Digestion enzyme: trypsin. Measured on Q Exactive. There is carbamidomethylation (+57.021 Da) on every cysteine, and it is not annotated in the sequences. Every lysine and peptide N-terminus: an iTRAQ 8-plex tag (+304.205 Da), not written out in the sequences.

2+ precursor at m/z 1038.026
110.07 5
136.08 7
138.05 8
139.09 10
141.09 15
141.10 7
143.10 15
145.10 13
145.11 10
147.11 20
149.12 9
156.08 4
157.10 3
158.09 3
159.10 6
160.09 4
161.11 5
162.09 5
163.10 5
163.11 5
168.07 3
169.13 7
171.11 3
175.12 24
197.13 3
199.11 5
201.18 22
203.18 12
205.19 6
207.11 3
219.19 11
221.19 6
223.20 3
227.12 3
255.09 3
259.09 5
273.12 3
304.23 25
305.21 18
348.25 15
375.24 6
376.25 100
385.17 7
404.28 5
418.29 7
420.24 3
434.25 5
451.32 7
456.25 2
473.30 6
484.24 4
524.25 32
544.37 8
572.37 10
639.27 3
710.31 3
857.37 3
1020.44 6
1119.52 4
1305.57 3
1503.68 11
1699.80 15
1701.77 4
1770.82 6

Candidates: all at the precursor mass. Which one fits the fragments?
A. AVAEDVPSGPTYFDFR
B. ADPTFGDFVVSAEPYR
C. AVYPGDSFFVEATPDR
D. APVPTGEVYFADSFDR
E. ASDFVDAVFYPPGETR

Result: D, APVPTGEVYFADSFDR. Matched fragment ions of the b and y series: 3 for A, 3 for B, 3 for C, 13 for D and 3 for E.

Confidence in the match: 0.99
Fragment matches:
ion	m/z
imm. Y	136.08
y1-17	158.09
internal PV-28	169.13
internal PT-28	171.11
y1	175.12
internal PV	197.13
internal PT	199.11
y2-17	273.12
a1	348.25
b1	376.25
internal PTGE	385.17
b2	473.30
internal PTGEV	484.24
y4	524.25
a3	544.37
b3	572.37
y5	639.27
y6	710.31
y7	857.37
y8	1020.44
y9	1119.52
y11	1305.57
y13	1503.68
y15	1699.80